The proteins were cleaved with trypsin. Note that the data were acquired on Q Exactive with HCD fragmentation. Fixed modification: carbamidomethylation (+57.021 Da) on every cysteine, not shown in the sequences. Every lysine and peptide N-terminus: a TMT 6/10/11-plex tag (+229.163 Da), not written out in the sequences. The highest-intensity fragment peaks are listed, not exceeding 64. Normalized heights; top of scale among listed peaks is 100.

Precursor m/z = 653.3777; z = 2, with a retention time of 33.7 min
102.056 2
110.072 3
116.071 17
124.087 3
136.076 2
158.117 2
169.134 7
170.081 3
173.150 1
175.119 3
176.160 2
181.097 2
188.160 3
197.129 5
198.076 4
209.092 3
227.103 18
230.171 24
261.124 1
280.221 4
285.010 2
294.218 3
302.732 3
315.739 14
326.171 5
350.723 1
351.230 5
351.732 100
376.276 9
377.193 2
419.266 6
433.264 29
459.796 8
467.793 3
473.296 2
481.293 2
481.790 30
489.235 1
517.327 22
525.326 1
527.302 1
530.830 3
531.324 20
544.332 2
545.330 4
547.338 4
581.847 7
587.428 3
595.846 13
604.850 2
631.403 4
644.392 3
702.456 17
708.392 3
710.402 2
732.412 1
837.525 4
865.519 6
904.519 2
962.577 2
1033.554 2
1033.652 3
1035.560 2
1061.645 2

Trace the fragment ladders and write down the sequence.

The precursor is at m/z 653.3777, its charge is 2+, and its neutral mass is 1304.741 Da.

b ions: N-terminus first, starting mass one proton (1.007):
b1 587.428: +586.421 = K(+229.16) with the terminal +229.16
b2 702.456: +115.028 = D
b3 865.519: +163.063 = Y
b4 962.577: +97.058 = P
b5 1061.645: +99.068 = V
Delta mass, final b ion to full peptide (MH+ minus water): 226.09 = possibly E + P

Sequence with mass gaps: KDYPV[226.09 Da].

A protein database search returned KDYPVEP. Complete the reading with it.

- EP: calculated 226.095, observed 226.09
Total: 1304.738 Da calculated, 1304.741 Da from the precursor.

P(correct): 98%
Fragment matches:
- y1, 116.071
- b1, 587.428
- b2, 702.456
- b3, 865.519
- b4, 962.577
- b4(2+), 481.790
- b5, 1061.645
- b5(2+), 531.324
- b6(2+), 595.846
- y2-H2O, 227.103
- y3-H2O, 326.171
- a3, 837.525
- a5, 1033.652
- int(YPVE), 489.235
- imm(E), 102.056
- imm(Y), 136.076
- intact tag, 230.171